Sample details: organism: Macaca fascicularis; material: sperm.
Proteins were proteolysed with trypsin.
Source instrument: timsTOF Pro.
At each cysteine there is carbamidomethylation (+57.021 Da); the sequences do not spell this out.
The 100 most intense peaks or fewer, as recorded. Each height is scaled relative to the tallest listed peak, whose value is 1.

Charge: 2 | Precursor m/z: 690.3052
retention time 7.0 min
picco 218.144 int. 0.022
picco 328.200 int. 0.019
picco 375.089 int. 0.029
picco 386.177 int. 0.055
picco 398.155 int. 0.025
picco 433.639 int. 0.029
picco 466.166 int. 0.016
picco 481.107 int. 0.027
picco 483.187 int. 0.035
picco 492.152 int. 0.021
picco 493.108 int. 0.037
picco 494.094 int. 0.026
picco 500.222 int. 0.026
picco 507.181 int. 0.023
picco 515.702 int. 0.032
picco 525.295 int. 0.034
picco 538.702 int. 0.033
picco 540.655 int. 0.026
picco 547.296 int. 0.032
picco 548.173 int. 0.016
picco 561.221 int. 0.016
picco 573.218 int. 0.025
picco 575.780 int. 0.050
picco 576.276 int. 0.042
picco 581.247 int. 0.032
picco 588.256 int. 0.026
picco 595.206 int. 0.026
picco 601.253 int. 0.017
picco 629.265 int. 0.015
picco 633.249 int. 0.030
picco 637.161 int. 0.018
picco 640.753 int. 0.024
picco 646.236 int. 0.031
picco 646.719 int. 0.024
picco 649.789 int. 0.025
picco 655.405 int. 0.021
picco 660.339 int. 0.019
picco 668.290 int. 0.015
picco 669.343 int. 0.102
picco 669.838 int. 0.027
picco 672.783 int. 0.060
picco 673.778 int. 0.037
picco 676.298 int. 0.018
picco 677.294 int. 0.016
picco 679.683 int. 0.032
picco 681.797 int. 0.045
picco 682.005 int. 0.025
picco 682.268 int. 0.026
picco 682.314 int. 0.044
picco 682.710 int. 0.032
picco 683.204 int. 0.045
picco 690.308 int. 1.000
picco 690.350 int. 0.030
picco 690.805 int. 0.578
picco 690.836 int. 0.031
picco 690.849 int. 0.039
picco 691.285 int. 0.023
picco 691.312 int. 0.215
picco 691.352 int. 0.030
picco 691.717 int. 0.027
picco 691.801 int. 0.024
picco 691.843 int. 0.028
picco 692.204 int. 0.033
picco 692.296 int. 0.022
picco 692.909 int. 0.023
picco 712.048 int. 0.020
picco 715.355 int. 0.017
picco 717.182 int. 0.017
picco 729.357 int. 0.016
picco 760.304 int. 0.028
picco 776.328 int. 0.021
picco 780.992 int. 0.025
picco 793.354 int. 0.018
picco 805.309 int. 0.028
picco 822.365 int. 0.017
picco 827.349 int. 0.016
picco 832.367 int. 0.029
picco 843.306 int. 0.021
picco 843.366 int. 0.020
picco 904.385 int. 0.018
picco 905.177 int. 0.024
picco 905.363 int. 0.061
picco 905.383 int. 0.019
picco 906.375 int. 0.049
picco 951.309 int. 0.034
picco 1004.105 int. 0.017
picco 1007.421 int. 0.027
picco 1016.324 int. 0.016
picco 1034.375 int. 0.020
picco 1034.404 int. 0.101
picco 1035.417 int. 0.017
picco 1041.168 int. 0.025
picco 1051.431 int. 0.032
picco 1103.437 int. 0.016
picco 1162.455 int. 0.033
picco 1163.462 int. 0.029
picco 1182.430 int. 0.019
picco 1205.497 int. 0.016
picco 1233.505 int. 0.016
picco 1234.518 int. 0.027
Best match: NDRNEFEEQAK
Certainty: 90%
Elemental formula: C56H86N18O23
Theoretical neutral mass: 1378.6113 Da
Bond coverage: 9 of 10
Order not shown by the fragments: N1-D2
Labelled peaks:
y3-H2O	328.200
b3	386.177
b4-NH3	483.187
b4	500.222
b9-NH3++	573.218
y9++	575.780
b5	629.265
precursor-NH3++	681.797
b6	776.328
b7	905.383
b8	1034.404
b8 isotope	1035.417
b9	1162.455
b9 isotope	1163.462
b10	1233.505